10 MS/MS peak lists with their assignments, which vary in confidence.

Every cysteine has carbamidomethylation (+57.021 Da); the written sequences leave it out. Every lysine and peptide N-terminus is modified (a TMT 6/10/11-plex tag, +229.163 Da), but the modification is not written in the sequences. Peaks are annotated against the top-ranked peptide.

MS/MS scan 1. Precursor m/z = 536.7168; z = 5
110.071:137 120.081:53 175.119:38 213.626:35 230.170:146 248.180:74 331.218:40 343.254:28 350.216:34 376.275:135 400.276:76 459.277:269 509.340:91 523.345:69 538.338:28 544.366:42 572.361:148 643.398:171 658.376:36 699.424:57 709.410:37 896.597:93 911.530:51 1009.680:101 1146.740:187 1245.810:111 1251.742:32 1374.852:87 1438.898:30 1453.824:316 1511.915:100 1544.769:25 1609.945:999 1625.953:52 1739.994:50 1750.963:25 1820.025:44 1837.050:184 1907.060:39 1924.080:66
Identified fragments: imm. H 110.071; cleaved tag 230.170; b1 331.218; VHI internal 350.216; y1 376.275; b2 459.277; a3 544.366; b3 572.361; b4 643.398; y3 896.597; y4 1009.680; y5 1146.740; y6 1245.810; y7 1374.852; y8 1511.915; y9 1625.953; y10 1739.994; y11-NH3 1820.025; y11 1837.050; y12-NH3 1907.060; y12 1924.080
Best candidate: TQIALSPNNHEVHIYKK, probability 99%
PTMs: only the fixed ones
From protein: Actin-related protein 2/3 complex subunit 1A (ARPC1A, Q92747)
Residues: 21-37

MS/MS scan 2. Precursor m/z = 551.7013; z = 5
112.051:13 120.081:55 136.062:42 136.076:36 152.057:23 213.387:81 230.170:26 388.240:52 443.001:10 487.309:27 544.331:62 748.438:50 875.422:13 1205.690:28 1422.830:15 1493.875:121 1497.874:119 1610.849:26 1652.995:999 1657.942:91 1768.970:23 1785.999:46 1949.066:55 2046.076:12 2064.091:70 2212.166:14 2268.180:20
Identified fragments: imm. F 120.081; imm. Y 136.076; cleaved tag 230.170; b2 388.240; b3 487.309; b4 544.331; y10 1657.942; y11-NH3 1768.970; y11 1785.999; y12 1949.066; y13-H2O 2046.076; y13 2064.091; y15 2268.180
Best candidate: SAVGFDYQGKTEKHESQR, probability 90%
PTMs: only the fixed ones
From protein: Src substrate cortactin (CTTN, Q14247)
Residues: 172-189

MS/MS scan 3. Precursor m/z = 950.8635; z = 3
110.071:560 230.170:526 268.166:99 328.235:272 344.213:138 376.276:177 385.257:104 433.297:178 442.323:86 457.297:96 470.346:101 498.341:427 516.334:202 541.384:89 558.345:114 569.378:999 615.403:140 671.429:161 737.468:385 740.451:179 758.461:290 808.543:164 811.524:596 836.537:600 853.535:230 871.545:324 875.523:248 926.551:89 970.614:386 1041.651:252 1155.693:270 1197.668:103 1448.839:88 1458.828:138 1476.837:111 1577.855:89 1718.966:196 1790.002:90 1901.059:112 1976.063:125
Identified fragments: imm. H 110.071; cleaved tag 230.170; b1 344.213; y1 376.276; y2 433.297; b2 457.297; y3-CH4SO 516.334; b3 558.345; y4-CH4SO 615.403; b4 671.429; b5-H2O 740.451; b5 758.461; y6-CH4SO 811.524; b6-H2O 853.535; b6 871.545; y6 875.523; y7-CH4SO 926.551; b7 970.614; b8 1041.651; b9 1155.693; y10-CH4SO 1197.668; a12 1448.839; b12-H2O 1458.828; b12 1476.837; b14 1718.966; b15 1790.002; b17 1976.063
Best candidate: NITLSLVANPSHLEAADPVVM(ox)GK, probability 99%
PTMs: oxidation on M21
From protein: 2-oxoglutarate dehydrogenase complex component E1 (OGDH, Q02218)
Residues: 365-387

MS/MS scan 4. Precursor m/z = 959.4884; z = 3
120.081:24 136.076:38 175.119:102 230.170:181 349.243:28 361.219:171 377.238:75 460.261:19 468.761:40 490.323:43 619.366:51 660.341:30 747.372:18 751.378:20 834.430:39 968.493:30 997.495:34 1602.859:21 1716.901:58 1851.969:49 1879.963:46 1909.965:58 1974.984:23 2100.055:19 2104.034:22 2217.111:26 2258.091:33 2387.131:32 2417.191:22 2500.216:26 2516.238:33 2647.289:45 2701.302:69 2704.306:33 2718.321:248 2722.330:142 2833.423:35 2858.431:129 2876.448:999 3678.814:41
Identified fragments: imm. F 120.081; imm. Y 136.076; y1 175.119; cleaved tag 230.170; a1 349.243; y3 361.219; b1 377.238; b2 490.323; b3 619.366; y8 834.430; b6 968.493; y9 997.495; b9 1602.859; b10 1716.901; a11 1851.969; b11 1879.963; b13 2100.055; y17 2258.091; y18 2387.131; y19 2500.216; b17 2516.238; parent 2876.448
Best candidate: FIEYGEYKNNYYGTSIDSVR, probability 99%
PTMs: only the fixed ones
From protein: MAGUK p55 subfamily member 7 (MPP7, Q5T2T1)
Residues: 434-453

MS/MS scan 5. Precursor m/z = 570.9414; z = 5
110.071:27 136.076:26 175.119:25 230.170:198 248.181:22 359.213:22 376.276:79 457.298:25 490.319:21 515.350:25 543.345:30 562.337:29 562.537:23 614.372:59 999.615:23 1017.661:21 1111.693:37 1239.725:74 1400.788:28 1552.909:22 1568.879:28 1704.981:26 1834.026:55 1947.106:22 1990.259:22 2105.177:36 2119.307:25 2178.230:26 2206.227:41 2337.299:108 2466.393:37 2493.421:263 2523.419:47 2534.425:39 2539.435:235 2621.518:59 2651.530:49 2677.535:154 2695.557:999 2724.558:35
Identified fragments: cleaved tag 230.170; b1 359.213; y1 376.276; y2-NH3 515.350; y7 1017.661; b8 1704.981; b9 1834.026; b10 1947.106; y11 1990.259; b12 2105.177; y12 2119.307; a13 2178.230; b13 2206.227
Best candidate: ELMEEKKEEITGTLRK, probability 90%
PTMs: only the fixed ones
From protein: Talin-1 (TLN1, Q9Y490)
Residues: 132-147

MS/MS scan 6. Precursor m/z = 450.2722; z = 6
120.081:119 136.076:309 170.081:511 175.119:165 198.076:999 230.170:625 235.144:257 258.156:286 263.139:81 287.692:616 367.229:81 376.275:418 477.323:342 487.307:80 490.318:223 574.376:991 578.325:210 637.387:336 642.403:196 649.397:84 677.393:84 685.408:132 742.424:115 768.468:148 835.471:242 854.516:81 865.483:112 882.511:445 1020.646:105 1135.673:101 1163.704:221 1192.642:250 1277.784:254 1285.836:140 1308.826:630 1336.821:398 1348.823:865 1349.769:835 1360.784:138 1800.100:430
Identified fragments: cleaved tag 230.170; y1 376.275; y2 477.323; b4 768.468; a5 854.516; b5-NH3 865.483; b5 882.511; y5 1020.646; y6 1135.673; a7 1308.826; b7 1336.821; y8 1360.784
Best candidate: RRPENPKPQDGKETK, probability 99%
PTMs: only the fixed ones
From protein: Y-box-binding protein 1 (YBX1, P67809)
Residues: 290-304

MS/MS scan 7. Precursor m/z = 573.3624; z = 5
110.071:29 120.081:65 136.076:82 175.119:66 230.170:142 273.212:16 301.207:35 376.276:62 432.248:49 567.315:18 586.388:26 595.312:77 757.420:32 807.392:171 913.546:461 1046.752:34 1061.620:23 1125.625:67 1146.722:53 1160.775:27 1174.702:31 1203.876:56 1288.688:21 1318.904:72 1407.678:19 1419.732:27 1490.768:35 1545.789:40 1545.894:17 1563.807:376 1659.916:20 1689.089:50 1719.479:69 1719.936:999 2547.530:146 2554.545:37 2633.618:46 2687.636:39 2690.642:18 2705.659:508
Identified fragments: cleaved tag 230.170; y1 376.276; b5 1061.620; b6 1174.702; y4 1203.876; y5 1318.904; b11 1659.916; y9 1689.089
Best candidate: TVKNCLALADDKKLK, probability 90%
PTMs: only the fixed ones
From protein: Core histone macro-H2A.1 (MACROH2A1, O75367)
Residues: 290-304

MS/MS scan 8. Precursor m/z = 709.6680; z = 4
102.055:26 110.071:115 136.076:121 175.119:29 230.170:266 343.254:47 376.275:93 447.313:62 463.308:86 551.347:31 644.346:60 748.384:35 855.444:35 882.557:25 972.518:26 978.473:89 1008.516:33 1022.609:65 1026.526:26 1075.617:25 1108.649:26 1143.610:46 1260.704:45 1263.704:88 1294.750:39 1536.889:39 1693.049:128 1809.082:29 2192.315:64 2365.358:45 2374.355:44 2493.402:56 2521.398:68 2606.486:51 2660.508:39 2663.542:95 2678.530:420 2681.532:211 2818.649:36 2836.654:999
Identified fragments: imm. E 102.055; cleaved tag 230.170; b1 343.254; y1 376.275; y2 463.308; b4 644.346; b9 1143.610; y9 1693.049; y14 2192.315; y17 2493.402
Best candidate: LEGDLSLADKEVTAKDSK, probability 85% / something else, probability 15%
PTMs: only the fixed ones
From protein: Protein AHNAK2 (AHNAK2, Q8IVF2)
Residues: 815-832

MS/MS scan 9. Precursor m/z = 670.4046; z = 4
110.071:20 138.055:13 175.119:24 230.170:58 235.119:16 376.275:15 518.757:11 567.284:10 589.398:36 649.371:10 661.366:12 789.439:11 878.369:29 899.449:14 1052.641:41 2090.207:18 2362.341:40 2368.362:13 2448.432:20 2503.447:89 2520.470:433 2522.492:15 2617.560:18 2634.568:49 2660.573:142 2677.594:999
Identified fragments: y1 175.119; cleaved tag 230.170; y3 589.398; b13 2090.207
Best candidate: STGKENKITITNDKGR, probability 60% / something else, probability 40%

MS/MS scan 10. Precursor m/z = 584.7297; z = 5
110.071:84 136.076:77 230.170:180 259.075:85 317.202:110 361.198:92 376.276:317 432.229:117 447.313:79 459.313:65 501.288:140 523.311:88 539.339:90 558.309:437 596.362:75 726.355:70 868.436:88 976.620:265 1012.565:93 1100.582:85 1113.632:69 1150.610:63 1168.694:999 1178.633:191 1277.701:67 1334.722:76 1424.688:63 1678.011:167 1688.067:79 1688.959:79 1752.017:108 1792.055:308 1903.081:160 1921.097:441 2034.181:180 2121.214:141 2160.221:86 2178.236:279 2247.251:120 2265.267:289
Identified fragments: cleaved tag 230.170; b1 317.202; y1 376.276; y2 447.313; TK internal 459.313; b3 501.288; b4 558.309; b8-H2O 868.436; y5 976.620; y10 1678.011; y11 1792.055; y12-H2O 1903.081; y12 1921.097; y13 2034.181; y14 2121.214; y15-H2O 2160.221; y15 2178.236; y16-H2O 2247.251; y16 2265.267
Best candidate: SPSGPSGSLENGTKADGKDAK, probability 99%
PTMs: only the fixed ones
From protein: Tripartite motif-containing protein 29 (TRIM29, Q14134)
Residues: 21-41

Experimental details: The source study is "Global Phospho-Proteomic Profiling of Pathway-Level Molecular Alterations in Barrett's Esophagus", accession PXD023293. The sample derives from Homo sapiens. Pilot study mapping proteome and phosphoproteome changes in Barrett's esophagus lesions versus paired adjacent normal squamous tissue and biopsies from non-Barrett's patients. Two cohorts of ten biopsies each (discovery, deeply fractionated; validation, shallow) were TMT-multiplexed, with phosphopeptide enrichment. enzyme=trypsin. MS/MS acquired on Q Exactive HF-X. Fragment m/z values are singly charged equivalents where a charge could be assigned, and as recorded otherwise.